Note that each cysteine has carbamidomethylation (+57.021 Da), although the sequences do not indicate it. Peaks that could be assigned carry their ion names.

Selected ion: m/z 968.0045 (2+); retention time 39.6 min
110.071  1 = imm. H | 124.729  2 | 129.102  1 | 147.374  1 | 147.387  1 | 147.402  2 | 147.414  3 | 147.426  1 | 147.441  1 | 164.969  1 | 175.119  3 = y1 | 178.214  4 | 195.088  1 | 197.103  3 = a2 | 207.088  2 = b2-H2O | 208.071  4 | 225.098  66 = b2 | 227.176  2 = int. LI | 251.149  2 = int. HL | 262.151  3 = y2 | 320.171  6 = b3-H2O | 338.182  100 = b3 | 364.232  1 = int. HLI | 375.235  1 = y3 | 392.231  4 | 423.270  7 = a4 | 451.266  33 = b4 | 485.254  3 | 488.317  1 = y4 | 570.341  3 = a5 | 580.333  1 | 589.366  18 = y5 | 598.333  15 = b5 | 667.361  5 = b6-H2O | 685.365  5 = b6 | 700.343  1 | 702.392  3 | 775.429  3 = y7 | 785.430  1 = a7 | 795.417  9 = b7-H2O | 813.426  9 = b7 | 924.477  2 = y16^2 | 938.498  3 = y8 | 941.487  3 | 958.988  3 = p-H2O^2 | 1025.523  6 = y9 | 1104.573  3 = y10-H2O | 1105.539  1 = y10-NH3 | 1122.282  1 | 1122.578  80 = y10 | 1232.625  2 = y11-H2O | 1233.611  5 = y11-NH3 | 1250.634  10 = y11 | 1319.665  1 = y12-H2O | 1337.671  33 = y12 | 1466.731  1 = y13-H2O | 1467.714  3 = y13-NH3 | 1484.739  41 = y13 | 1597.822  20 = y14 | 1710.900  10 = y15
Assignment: SHLIFSQPSYADTLISR (99%)
Molecular formula: C87H135N23O27 | Explained intensity: 93% | Bond coverage: 15 of 16 | Neutral mass: 1933.994 Da

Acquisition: Experimental condition: run type: standard; material: synthetic tryptic peptide pool. Data were collected with HCD fragmentation on Orbitrap Fusion ETD. Origin: chemical peptide synthesis.